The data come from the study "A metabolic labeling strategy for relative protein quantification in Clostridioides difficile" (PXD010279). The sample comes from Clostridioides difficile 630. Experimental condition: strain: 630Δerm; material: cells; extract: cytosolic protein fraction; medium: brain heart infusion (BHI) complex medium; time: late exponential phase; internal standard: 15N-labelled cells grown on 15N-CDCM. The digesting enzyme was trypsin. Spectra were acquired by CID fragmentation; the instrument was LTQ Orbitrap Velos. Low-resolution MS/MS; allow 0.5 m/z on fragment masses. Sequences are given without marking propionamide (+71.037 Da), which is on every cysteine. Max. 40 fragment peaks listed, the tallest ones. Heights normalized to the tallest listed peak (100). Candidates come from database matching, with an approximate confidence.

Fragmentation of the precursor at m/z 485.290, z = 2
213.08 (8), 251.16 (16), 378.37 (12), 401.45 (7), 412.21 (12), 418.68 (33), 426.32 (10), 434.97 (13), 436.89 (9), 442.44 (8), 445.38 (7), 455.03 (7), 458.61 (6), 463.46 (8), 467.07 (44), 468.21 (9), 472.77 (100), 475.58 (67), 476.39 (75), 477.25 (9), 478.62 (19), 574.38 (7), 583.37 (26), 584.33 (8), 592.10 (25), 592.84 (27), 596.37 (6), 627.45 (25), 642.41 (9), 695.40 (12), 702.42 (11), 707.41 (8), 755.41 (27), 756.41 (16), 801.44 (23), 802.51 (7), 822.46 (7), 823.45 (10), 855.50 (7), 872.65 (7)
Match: PAVQEAVKK, almost certain
Calculated monoisotopic mass: 968.5655 Da
Share of listed intensity explained: 25%
Backbone bonds with an ion: 8 of 8
Organism: Clostridioides difficile
Specificity: one end was not made by the enzyme
Order not shown by the fragments: none
Fragment assignments:
445.38 y4
574.38 y5 +E
702.42 y6 +Q
801.44 y7 +V
401.45 y7^2
872.65 y8 +A
436.89 y8^2
596.37 b6
695.40 b7 +V
823.45 b8 +K
855.50 y8-NH3
476.39 p-H2O^2
802.51 y7 iso1